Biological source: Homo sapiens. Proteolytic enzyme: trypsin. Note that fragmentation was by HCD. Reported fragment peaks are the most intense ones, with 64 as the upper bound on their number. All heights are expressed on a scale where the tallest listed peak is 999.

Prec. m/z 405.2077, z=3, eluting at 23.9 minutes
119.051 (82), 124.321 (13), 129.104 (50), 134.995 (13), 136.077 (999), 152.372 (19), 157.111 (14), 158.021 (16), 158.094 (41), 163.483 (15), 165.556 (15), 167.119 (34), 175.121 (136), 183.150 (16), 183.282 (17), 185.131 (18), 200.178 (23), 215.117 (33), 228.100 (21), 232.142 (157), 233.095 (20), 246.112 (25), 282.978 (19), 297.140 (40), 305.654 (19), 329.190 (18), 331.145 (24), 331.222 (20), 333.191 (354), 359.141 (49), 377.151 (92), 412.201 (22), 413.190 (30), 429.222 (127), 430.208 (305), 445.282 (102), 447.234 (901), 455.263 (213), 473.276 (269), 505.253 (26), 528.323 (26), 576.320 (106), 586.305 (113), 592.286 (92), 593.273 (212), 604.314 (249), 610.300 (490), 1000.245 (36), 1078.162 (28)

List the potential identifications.
KVSGTMYNTGR 99%

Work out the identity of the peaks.
136.077 imm Y, 157.111 y1-H2O, 158.094 y1-NH3, 175.121 y1, 200.178 a2, 215.117 y2-NH3, 228.100 SGT-H2O internal, 232.142 y2, 233.095 TM internal, 246.112 SGT internal, 297.140 y5-NH3(2+), 305.654 y5(2+), 333.191 y3, 377.151 SGTM internal, 413.190 y7-NH3(2+), 429.222 y4-H2O, 430.208 y4-NH3, 445.282 a5, 447.234 y4, 455.263 b5-H2O, 473.276 b5, 576.320 a6, 586.305 b6-H2O, 592.286 y5-H2O, 593.273 y5-NH3, 604.314 b6, 610.300 y5